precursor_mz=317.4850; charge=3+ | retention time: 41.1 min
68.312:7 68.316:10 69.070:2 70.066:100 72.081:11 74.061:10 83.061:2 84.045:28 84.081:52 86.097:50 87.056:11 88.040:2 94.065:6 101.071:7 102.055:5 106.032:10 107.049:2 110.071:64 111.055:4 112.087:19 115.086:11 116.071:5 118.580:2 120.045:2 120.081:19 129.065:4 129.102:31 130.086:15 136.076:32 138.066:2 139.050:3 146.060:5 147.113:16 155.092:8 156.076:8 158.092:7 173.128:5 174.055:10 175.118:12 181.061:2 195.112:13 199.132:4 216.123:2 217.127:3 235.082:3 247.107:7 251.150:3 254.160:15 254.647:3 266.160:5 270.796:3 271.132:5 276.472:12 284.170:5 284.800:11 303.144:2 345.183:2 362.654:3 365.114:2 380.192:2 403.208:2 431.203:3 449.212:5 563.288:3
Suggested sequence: NM(ox)YELHK
Posterior probability: 0.95
PTMs: oxidation on M2
Chemical formula: C41H63N11O13S
Error: +0.4 ppm
Matched intensity: 47%
Cleavages seen: 4 of 6
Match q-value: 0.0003
Protein match: Eukaryotic translation initiation factor 3 subunit F (Eif3f, Q9DCH4)
Organism: Mus musculus
Precursor neutral mass: 949.433 Da
Residues whose order the peaks leave open: N1-M2, Y3-E4
Annotated peaks:
147.113: y(1)
74.061: y(1)^2+
284.170: y(2)
199.132: y(3)^2+
345.183: y(5)^2+
129.102: y(1)-18
130.086: y(1)-17
266.160: y(2)-18
254.647: y(4)-18^2+
87.056: a(1)
380.192: int. ELH
84.045: E-18 immonium
84.081: K-17 immonium
86.097: L/I immonium
102.055: E immonium
110.071: H immonium
136.076: Y immonium

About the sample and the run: The sample analysed here came from Mus musculus. The study asks how loss of the arginine methyltransferase CARM1 in skeletal muscle changes the protein arginine methylome. Quadriceps muscle from mice with a muscle-specific CARM1 knockout and from controls was digested, and methyl peptides were enriched by high pH strong cation exchange and by immunoaffinity purification for monomethyl, asymmetric dimethyl and symmetric dimethyl arginine. Sample details: material: quadriceps muscle; genotype: CARM1 muscle knockout; extract: monomethyl arginine immunoaffinity enrichment. Protein cleavage by trypsin. Fragmentation was carried out by HCD, with Q Exactive HF as the instrument.